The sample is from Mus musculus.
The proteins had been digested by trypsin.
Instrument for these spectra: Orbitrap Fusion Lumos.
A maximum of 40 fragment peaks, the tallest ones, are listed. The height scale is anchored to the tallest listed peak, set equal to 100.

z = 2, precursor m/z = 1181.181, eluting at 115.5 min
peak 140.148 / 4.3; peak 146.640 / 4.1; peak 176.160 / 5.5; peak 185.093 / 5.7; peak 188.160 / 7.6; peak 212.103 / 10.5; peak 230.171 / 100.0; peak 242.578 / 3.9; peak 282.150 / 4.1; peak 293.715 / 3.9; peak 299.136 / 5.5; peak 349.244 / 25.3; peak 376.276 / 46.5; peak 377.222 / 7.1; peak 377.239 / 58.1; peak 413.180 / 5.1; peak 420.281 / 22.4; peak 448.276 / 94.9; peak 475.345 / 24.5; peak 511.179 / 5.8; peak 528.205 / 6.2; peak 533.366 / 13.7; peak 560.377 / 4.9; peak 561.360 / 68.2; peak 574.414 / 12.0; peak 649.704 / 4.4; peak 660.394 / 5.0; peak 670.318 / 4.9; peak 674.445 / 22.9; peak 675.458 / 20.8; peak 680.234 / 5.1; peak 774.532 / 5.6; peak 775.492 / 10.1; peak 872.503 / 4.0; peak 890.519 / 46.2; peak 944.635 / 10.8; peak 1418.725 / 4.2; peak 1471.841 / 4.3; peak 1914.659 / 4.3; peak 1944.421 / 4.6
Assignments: internal-PN 212.10, tag ion 230.17, internal-PNS 299.14, a1 349.24, y1 376.28, b1 377.24, internal-PNSN 413.18, a2 420.28, b2 448.28, y2 475.35, internal-PNSND 528.21, a3 533.37, b3 561.36, y3 574.41, b4 674.45, y4 675.46, y5 774.53, b5 775.49, b6-H2O 872.50, b6 890.52, y7 944.64, y12 1471.84
Peptide call: [+229.1629]-FAILTDPNSNDGLVTVVK[+229.1629]
Probability correct: 0.99
Modified residues: a TMT 6/10/11-plex tag on the N-terminus and a TMT 6/10/11-plex tag on K18 | Molecular formula: C101[13C]8H179N23[15N]2O32 | From protein: Cadherin-2 (Cdh2, P15116) | Protein's organism: Mus musculus | Precursor neutral mass: 2360.347 Da | Order taken from the database: P7-D11, G12-L13